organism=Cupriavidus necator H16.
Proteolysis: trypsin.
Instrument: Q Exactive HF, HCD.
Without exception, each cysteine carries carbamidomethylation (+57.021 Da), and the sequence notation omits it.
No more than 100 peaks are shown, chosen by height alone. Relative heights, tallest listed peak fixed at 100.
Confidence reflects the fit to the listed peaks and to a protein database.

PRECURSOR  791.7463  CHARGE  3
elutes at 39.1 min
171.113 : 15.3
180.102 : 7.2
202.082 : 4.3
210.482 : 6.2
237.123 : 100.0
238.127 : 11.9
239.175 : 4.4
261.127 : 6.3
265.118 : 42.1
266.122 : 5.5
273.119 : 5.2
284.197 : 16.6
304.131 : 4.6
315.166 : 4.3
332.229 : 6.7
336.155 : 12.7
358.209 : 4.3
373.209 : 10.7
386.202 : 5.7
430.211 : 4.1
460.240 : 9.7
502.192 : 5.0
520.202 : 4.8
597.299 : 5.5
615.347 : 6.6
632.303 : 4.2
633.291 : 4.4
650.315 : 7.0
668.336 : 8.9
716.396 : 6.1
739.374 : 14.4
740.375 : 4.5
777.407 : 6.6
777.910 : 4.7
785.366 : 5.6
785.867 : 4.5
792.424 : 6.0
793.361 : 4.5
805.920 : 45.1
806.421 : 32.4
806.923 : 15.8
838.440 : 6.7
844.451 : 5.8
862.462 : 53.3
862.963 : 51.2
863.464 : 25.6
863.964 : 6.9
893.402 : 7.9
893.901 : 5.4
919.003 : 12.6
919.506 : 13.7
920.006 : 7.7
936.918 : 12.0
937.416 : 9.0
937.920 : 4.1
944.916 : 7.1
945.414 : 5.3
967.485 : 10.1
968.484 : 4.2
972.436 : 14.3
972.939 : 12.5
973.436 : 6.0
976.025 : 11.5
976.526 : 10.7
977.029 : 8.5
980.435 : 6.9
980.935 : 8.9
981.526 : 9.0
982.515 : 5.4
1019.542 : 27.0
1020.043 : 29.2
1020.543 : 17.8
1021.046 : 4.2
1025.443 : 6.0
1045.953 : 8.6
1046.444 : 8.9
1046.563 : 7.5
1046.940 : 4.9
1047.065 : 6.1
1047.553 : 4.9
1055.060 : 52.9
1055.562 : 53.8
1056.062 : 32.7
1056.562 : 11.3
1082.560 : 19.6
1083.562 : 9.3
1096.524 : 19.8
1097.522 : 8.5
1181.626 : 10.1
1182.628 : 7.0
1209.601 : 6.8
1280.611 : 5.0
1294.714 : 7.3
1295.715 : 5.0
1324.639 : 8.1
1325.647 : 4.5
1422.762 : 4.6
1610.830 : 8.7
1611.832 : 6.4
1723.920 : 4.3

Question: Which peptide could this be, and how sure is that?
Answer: TYASNILGMQLVTHQTGPEGKK (99%)

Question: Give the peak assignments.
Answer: y3+ +GKK (332.23), y6+ +GPE (615.35), y7+ +T (716.40), y8+ +Q (844.45), y10+ +TH (1082.56), y11+ +V (1181.63), y12+ +L (1294.71), y13+ +Q (1422.76), y14++ +M (777.41), y15+ +G (1610.83), y15++ (805.92), y16+ +L (1723.92), y16++ (862.46), y17++ +I (919.00), y18++ +N (976.03), y19++ +S (1019.54), y20++ +A (1055.06), b2+ +TY (265.12), b3+ +A (336.16), b6+ +SNI (650.32), b5-NH3+ (520.20), b6-H2O+ (632.30), b6-NH3+ (633.29), a2+ (237.12), internal-SN (202.08), internal-ASN (273.12), internal-SNI (315.17), internal-ASNI (386.20), internal-LGMQ (430.21), a2+ 13C (238.13), b2+ 13C (266.12), y14++ 13C (777.91), y15++ 13C (806.42), y15++ 13C2 (806.92), y16++ 13C (862.96), y16++ 13C2 (863.46), y16++ 13C3 (863.96), y17++ 13C (919.51), y17++ 13C2 (920.01), y18++ 13C (976.53), y18++ 13C2 (977.03), y19++ 13C (1020.04), y19++ 13C2 (1020.54), y19++ 13C3 (1021.05), y20++ 13C (1055.56), y20++ 13C2 (1056.06), y20++ 13C3 (1056.56), y10+ 13C (1083.56), y11+ 13C (1182.63), y12+ 13C (1295.72), y15+ 13C (1611.83)
Likely interfering peptide: VALM[+15.9949]ASSEGGMDIEEVAAHSPEK (3+), giving b2+ (171.11), b3+ (284.20), y3+ (373.21), y4+ (460.24), y5+ (597.30), y6+ (668.34), y7+ (739.37), y8+ (838.44), y9+ (967.49), y10+ (1096.52), y12+ (1324.64)